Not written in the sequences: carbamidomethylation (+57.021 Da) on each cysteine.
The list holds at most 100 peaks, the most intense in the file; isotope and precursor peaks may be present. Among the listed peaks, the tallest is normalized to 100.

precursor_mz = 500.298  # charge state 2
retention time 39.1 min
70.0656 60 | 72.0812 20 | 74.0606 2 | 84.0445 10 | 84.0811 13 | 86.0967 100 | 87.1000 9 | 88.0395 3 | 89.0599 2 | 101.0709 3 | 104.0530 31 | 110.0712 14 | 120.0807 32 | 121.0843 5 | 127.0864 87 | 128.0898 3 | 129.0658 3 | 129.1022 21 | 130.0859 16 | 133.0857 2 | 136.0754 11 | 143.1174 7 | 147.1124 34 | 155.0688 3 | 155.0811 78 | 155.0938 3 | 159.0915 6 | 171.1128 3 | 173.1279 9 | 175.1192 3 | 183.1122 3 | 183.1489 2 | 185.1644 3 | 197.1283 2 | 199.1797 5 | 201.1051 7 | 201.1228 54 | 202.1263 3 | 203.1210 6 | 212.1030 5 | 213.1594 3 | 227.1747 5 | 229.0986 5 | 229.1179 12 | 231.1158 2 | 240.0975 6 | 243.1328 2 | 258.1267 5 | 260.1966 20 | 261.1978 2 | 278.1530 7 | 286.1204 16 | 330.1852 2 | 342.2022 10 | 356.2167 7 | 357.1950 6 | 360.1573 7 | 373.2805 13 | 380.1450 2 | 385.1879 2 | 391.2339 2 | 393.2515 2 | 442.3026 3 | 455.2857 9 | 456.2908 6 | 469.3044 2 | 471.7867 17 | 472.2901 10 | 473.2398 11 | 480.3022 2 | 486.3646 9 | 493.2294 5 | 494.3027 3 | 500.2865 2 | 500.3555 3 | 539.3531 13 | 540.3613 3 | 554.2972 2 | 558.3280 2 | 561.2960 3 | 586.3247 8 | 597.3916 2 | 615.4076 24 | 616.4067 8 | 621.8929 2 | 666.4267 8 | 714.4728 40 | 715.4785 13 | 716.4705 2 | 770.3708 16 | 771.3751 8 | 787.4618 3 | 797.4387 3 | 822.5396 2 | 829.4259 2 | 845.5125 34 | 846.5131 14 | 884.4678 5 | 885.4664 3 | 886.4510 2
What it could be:
- GPMVEILIK, probability 99%
Theoretical neutral mass: 998.5834 Da
Share of listed intensity explained: 77%
Cleavages seen: 8 of 8
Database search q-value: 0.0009
Neutral mass: 998.581 Da
Order not fixed by the main ion series: none
Assigned peaks: 70.0656 immonium P | 72.0812 immonium V | 84.0445 immonium E-H2O | 84.0811 immonium K-NH3 | 86.0967 immonium L/I | 87.1000 immonium L/I 13C | 104.0530 immonium M | 127.0864 a2+ | 128.0898 a2+ 13C | 129.1022 y1-H2O+ | 130.0859 y1-NH3+ | 147.1124 y1+ | 155.0811 b2+ | 199.1797 IL-CO internal | 201.1051 PM-CO internal | 201.1228 VE-CO internal | 202.1263 VE-CO internal 13C | 203.1210 MV-CO internal | 227.1747 IL internal | 229.0986 PM internal | 229.1179 VE internal | 231.1158 MV internal | 243.1328 EI internal | 258.1267 a3+ | 260.1966 y2+ | 261.1978 y2+ 13C | 286.1204 b3+ | 342.2022 VEI internal | 356.2167 EIL internal | 357.1950 a4+ | 360.1573 MVE internal | 373.2805 y3+ | 385.1879 b4+ | 455.2857 VEIL internal | 469.3044 EILI internal | 471.7867 y8++ | 472.2901 y8++ 13C | 473.2398 MVEI internal | 486.3646 y4+ | 597.3916 y5-H2O+ | 615.4076 y5+ | 616.4067 y5+ 13C | 714.4728 y6+ | 715.4785 y6+ 13C | 845.5125 y7+ | 846.5131 y7+ 13C

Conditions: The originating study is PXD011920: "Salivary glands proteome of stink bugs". The protease used was trypsin. MS used: Q Exactive Plus.